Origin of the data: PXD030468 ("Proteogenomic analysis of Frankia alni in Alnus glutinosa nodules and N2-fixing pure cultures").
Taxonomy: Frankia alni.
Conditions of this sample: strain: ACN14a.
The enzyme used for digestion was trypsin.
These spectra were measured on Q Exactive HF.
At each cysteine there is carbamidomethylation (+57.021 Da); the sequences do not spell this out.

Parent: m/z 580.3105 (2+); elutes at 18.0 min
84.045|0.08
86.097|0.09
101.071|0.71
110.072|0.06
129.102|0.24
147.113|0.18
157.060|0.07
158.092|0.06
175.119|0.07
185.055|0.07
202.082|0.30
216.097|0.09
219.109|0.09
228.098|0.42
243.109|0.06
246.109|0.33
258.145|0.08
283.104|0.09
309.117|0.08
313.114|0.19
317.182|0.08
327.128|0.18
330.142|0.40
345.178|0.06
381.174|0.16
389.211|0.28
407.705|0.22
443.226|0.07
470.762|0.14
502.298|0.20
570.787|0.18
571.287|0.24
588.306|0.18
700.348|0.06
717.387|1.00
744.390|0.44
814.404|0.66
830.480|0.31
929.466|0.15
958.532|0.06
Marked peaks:
  147.113 y1
  389.211 y3
  502.298 y4
  717.387 y6
  830.480 y7
  958.532 y8
  202.082 b2
  330.142 b3
  443.226 b4
  129.102 y1-H2O
  258.145 y2-NH3
  470.762 y8-H2O 2+
  185.055 b2-NH3
  313.114 b3-NH3
  84.045 Imm-Q-NH3
  86.097 Imm-L/I
  101.071 Imm-Q
Sequences that fit:
  SNQISQLNQK - strong
Modifications: none
Formula: C47H82N16O18
Monoisotopic mass: 1158.5993 Da
Error: +6.2 ppm
Matched intensity: 52%
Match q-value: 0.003
Source protein: Polysaccharide chain length determinant N-terminal domain-containing protein (FRAAL6249, Q0RCF3)
Protein positions: 192-201
Organism: Frankia alni
Order not shown by the fragments: S1-N2, S5-Q6, N8-Q9